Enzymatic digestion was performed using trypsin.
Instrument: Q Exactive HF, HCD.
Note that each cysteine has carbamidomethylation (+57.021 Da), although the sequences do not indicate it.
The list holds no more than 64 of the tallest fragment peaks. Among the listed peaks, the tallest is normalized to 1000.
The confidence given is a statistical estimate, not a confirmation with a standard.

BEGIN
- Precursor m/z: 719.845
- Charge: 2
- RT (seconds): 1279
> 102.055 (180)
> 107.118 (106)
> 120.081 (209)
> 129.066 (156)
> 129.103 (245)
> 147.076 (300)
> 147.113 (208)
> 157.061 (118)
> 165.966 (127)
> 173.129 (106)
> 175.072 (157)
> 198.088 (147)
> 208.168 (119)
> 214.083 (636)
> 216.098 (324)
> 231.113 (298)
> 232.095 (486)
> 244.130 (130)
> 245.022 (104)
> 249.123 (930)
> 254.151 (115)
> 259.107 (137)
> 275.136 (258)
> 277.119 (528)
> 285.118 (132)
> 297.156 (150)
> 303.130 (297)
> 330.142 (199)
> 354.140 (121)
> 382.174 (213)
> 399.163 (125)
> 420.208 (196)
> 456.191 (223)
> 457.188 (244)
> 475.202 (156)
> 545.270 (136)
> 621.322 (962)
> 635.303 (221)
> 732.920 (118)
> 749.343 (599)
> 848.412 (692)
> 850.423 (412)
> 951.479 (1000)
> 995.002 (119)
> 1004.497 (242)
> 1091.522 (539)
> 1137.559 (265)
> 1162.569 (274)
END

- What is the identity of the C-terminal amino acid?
  Lysine, K.

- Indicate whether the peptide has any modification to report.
  No, none to report.

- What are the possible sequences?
    EFASGVVNSQGTDK [99%]

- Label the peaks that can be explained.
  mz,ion
102.055,a1
120.081,imm. F
129.103,y1-H2O
147.113,y1
198.088,int. ASG-H2O
216.098,int. ASG
244.130,y2-H2O
249.123,a2
259.107,b2-H2O
277.119,b2
330.142,b3-H2O
420.208,y4
635.303,y6
749.343,y7
848.412,y8
1004.497,y10
1091.522,y11
1162.569,y12

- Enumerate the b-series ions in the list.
  b2.

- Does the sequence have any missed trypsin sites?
  None.

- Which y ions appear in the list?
  y1, y4, y6, y7, y8, y10, y11 and y12.